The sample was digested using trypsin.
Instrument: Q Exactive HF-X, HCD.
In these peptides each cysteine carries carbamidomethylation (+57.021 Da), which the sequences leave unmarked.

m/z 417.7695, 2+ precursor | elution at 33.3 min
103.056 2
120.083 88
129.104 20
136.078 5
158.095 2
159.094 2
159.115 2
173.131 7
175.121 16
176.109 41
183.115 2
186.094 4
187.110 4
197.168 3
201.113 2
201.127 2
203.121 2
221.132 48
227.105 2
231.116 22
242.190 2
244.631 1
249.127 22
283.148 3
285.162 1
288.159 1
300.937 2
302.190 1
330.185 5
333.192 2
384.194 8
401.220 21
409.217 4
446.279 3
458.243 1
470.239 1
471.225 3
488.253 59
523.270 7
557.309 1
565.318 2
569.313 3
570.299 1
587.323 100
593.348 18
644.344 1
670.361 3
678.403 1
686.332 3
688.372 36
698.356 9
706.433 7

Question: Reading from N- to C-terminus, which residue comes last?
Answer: Arginine, symbol R.

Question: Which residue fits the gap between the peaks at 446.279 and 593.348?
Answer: Between the peaks lies a gap of 147.069, matching phenylalanine (F), for which the residue mass is 147.068.

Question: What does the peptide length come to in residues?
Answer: Residues: 7.

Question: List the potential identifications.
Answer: KIFITGR
Match probability: 98%

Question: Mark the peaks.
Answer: 175.121 [y1 +R], 333.192 [y3 +TG], 446.279 [y4 +I], 593.348 [y5 +F], 706.433 [y6 +I], 242.190 [b2 +KI], 158.095 [y1-NH3], 120.083 [immonium F]

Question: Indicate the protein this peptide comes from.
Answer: Ribonuclease J (rnj, A0AAW9K6W0, Carnobacterium maltaromaticum), residues 248 to 254.

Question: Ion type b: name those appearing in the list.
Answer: b2.

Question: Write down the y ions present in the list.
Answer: y1, y3, y4, y5 and y6.

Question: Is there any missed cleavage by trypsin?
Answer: The count is 1, after K1.